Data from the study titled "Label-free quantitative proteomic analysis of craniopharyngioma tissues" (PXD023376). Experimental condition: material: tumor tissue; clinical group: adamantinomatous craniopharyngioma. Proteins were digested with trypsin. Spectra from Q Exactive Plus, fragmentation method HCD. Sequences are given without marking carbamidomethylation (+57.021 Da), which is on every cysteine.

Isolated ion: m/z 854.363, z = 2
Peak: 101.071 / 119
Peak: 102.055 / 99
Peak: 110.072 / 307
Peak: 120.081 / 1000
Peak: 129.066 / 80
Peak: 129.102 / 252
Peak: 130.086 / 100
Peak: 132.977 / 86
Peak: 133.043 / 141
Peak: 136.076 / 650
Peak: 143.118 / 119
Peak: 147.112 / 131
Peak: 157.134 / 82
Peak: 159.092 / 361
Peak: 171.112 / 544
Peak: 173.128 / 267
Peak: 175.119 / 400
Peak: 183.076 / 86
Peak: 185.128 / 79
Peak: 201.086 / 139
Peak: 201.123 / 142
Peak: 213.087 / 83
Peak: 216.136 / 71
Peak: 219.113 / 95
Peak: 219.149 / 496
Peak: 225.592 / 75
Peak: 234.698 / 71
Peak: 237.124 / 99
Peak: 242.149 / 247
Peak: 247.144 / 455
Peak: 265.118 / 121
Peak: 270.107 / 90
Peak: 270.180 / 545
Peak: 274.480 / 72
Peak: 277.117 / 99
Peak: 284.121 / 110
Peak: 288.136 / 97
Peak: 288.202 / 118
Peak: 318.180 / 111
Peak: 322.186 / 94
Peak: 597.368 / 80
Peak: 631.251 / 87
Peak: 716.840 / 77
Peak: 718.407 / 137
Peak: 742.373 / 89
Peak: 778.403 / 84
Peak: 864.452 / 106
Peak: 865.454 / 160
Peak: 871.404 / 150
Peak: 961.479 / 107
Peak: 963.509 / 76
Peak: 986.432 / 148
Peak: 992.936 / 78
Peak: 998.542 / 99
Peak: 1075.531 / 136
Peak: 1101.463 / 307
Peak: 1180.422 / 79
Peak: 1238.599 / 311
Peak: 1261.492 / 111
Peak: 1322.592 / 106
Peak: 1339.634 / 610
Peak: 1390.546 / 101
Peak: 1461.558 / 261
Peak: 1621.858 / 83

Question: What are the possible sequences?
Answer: VFAECN(+0.98)DESFWFR [99%]

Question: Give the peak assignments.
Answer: 102.055 E immonium, 120.081 F immonium, 133.043 C(cam) immonium, 159.092 W immonium, 175.119 y1, 219.149 a2, 247.144 b2, 318.180 b3, 322.186 y2, 631.251 y9^2, 742.373 y5, 871.404 y6, 986.432 y7, 1101.463 y8, 1261.492 y9, 1390.546 y10, 1461.558 y11

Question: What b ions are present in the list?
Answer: b2 and b3.

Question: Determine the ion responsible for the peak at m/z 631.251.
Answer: It is y9^2 at m/z 631.251: the last 9 residues (CNDESFWFR), charge 2+.

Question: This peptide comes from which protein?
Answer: OCIA domain-containing protein 1 (OCIAD1, Q9NX40), residues 34 to 46.